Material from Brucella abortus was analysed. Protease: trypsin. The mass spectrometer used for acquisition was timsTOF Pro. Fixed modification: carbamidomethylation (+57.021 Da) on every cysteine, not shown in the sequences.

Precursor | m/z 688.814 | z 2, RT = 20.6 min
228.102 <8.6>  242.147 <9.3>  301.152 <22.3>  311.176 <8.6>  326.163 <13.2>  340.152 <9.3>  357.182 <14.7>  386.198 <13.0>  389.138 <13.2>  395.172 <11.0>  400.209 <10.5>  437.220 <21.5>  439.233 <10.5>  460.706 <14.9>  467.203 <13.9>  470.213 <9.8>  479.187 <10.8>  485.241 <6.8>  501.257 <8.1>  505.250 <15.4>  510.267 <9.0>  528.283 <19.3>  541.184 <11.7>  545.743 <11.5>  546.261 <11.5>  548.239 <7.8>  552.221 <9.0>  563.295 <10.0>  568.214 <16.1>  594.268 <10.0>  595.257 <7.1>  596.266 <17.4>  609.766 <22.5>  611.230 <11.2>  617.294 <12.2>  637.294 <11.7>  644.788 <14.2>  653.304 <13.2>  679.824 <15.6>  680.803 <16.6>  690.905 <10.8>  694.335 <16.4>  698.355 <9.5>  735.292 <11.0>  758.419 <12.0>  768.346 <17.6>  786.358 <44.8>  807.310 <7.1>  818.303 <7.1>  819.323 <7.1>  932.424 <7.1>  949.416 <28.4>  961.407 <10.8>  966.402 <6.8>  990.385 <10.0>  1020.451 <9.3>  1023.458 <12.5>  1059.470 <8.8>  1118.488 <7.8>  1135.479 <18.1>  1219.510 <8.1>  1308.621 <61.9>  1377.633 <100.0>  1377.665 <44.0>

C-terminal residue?
Lysine (K)

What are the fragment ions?
y(7) (786.358), y(8) (949.416), y(9) (1020.451), y(10) (1135.479), y(12)(2+) (653.304), b(3) (242.147), b(4) (357.182), b(10) (1059.470), y(3)-NH3 (301.152), y(6)-H2O (637.294), y(7)-H2O (768.346), y(12)-NH3(2+) (644.788), p-H2O(2+) (679.824)

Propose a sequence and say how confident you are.
1) AGIDAYMAEHGNK, almost certain, 99%

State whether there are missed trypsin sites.
Zero missed sites.

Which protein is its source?
Leu/Ile/Val-binding protein homolog 6 (BruAb2_0578, Q578E0), residues 45 to 57.

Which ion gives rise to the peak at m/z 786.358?
The m/z 786.358 peak is y(7), meaning the last 7 residues (MAEHGNK), charge 1+.

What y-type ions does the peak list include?
y7, y8, y9, y10 and y12.